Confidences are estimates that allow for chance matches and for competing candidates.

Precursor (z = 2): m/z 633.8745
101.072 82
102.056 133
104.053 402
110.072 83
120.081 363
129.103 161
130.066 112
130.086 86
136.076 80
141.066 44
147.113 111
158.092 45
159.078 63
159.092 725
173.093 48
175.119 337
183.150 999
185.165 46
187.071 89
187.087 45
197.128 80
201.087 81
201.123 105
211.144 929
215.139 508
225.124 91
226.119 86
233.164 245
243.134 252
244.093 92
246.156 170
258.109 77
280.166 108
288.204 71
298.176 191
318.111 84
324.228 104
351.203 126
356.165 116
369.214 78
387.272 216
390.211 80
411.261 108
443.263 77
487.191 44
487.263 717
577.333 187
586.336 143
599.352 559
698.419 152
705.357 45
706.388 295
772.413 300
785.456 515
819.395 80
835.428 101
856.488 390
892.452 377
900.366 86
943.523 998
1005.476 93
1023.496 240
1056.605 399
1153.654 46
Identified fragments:
175.119	y1
288.204	y2
387.272	y3
599.352	y5
698.419	y6
785.456	y7
856.488	y8
943.523	y9
1056.605	y10
1153.654	y11
577.333	y11^2
211.144	b2
324.228	b3
411.261	b4
158.092	y1-17
183.150	a2
141.066	internal SA-18
159.078	internal SA
197.128	internal VP
201.123	internal LS
280.166	internal PLS-18
298.176	internal PLS
369.214	internal PLSA
Peptide call: LPLSASVPDVIR [99%]
Chemical formula: C57H99N15O17; Calculated mass: 1265.7343 Da; Error: +0.1 ppm; Cleavages seen: 10 of 11; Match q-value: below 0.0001; Source protein: NUDIX hydrolase (Pden_2044, A1B3P2); Location: 126-137; Observed mass: 1265.734 Da
Probably mixed in: ELMGEAFLEAR [z=2] - b2 243.134, y2 246.156, y6 706.388, y7 835.428, y8 892.452, y9 1023.496

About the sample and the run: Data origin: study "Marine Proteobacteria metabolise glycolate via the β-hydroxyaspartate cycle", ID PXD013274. Material from Paracoccus denitrificans PD1222 was analysed. Sample conditions: strain: PD1222; material: cells; time: mid-exponential phase; extract: SDS lysate, tryptic peptides (SP3). Enzyme: trypsin. Source instrument: Q Exactive.